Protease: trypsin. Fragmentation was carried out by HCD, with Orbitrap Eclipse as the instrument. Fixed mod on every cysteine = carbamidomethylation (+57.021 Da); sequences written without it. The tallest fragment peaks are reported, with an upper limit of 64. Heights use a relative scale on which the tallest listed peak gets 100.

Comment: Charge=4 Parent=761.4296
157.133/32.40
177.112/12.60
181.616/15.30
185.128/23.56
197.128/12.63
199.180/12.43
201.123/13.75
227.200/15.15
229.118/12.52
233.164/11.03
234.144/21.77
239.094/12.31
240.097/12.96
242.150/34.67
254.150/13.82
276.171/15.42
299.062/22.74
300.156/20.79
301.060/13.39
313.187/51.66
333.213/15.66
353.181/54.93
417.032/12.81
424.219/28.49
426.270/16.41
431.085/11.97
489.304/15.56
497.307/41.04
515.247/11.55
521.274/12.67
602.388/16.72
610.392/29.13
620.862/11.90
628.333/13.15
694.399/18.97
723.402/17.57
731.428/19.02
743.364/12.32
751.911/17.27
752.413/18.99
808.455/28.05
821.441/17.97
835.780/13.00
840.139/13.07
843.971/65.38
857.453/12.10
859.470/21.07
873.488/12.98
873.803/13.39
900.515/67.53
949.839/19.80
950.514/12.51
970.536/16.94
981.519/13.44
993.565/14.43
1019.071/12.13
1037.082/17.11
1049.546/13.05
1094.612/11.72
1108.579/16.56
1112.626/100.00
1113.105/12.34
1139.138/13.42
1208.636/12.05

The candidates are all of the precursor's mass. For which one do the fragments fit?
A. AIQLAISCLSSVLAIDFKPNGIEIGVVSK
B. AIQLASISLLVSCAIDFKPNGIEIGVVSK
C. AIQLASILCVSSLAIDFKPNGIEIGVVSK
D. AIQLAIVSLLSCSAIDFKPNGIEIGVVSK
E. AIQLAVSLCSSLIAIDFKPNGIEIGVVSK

Chosen: A (AIQLAISCLSSVLAIDFKPNGIEIGVVSK). Matched b and y ions: 21 for A, 15 for B, 18 for C, 16 for D and 16 for E.

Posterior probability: 99%
Explained peaks:
ion	m/z
a2	157.133
b2	185.128
internal-IS	201.123
internal-ID	229.118
y2	234.144
internal-IQ	242.150
internal-FK	276.171
internal-AID	300.156
b3	313.187
y3	333.213
b4	426.270
y5	489.304
b5	497.307
y6	602.388
b6	610.392
y12^2	620.862
y13^2	694.399
y7	731.428
y14^2	751.911
y14^2 13C	752.413
y15^2	808.455
y16^2	843.971
b8	857.453
y17^2	900.515
b9	970.536
y19^2	993.565
y20^2	1037.082
y11-18	1094.612
y11	1112.626
y23-17^2	1208.636